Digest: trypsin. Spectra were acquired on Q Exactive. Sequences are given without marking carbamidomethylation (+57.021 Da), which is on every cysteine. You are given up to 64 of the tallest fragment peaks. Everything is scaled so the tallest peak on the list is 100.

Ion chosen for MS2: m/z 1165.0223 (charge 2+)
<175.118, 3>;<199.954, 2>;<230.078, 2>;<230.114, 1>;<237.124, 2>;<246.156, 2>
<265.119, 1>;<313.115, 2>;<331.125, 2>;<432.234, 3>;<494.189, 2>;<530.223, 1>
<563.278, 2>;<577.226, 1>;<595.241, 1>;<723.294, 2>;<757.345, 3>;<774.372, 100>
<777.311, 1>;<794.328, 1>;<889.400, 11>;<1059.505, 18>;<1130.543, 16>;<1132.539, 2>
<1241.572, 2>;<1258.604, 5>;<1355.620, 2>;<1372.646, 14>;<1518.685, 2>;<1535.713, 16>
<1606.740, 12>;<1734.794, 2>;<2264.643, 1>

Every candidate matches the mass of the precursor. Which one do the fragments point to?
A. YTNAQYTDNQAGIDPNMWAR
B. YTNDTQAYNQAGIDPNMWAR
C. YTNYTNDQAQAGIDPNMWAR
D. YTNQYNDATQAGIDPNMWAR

Candidate B, YTNDTQAYNQAGIDPNMWAR.

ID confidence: 99%
What each peak is: y1 175.12, internal-ND 230.08, internal-TQ 230.11, a2 237.12, y2 246.16, b2 265.12, internal-TND-H2O 313.12, internal-TND 331.13, y3 432.23, b4 494.19, y4 563.28, b5-H2O 577.23, b5 595.24, b6 723.29, y6-NH3 757.35, y6 774.37, b7-NH3 777.31, b7 794.33, y7 889.40, y9 1059.51, y10 1130.54, y11-NH3 1241.57, y11 1258.60, y12-NH3 1355.62, y12 1372.65, y13-NH3 1518.69, y13 1535.71, y14 1606.74, y15 1734.79